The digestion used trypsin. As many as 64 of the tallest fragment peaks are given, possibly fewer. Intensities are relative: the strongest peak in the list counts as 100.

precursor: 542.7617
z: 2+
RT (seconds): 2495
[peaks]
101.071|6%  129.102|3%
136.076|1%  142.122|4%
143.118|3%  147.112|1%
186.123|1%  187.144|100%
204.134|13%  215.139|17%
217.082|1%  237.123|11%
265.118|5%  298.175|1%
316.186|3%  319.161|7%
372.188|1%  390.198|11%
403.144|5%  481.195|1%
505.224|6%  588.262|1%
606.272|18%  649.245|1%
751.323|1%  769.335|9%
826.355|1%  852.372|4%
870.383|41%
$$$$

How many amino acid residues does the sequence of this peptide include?
10 residues in total.

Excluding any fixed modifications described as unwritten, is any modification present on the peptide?
No, none.

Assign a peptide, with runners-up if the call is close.
TITYTDGEGK
ID confidence: 0.99

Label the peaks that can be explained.
y1-H2O 129.102, Y immonium 136.076, y1 147.112, y2-H2O 186.123, a2 187.144, y2 204.134, b2 215.139, internal TD 217.082, internal TY-CO 237.123, internal TY 265.118, b3-H2O 298.175, b3 316.186, y4-H2O 372.188, y4 390.198, internal TDGE 403.144, internal TYTD 481.195, y5 505.224, y6-H2O 588.262, y6 606.272, y7-H2O 751.323, y7 769.335, y8-H2O 852.372, y8 870.383

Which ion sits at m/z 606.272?
It is y6 at m/z 606.272: the last 6 residues (TDGEGK), charge 1+.